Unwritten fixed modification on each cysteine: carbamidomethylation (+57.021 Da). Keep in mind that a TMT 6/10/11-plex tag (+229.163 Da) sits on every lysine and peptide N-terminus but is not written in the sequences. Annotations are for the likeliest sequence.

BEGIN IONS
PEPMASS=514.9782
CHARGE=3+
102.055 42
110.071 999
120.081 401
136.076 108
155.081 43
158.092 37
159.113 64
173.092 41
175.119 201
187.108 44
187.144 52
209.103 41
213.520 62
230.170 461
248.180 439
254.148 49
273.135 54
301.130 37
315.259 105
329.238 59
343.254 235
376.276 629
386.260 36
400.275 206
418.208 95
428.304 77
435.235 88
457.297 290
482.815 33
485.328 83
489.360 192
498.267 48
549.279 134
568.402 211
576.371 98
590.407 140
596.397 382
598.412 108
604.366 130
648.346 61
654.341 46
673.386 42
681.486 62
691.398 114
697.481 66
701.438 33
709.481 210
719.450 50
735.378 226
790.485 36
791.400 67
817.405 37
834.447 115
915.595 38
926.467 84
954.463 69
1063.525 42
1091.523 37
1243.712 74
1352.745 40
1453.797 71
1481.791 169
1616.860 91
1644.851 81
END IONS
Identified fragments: 230.17 = cleaved tag | 596.40 = b4 | 343.25 = b1 | 735.38 = y6 | 568.40 = a4 | 709.48 = b5 | 400.28 = b2 | 175.12 = y1 | 549.28 = y4 | 834.45 = y7 | 136.08 = Y immonium | 315.26 = a1 | 418.21 = y3-17 | 435.24 = y3 | 681.49 = a5 | 648.35 = y5 | 254.15 = internal GPV | 158.09 = y1-17
Sequence: IGPVLVSVNPYR 99%
Molecular formula: C69[13C]4H120N17[15N]O18; Mass error: -0.3 ppm; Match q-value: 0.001; Peptide ends: one end was not made by the enzyme; Order not fixed by the main ion series: P3-V4, P10-Y11

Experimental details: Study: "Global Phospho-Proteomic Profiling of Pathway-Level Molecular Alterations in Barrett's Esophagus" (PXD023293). The sample derives from Homo sapiens. Sample conditions: material: esophageal biopsy; multiplexed: Barrett's esophagus, paired adjacent normal and non-Barrett's control biopsies. The proteins had been digested by trypsin. MS used: Q Exactive HF-X. The software merged each recognised isotope cluster into one peak at charge 1.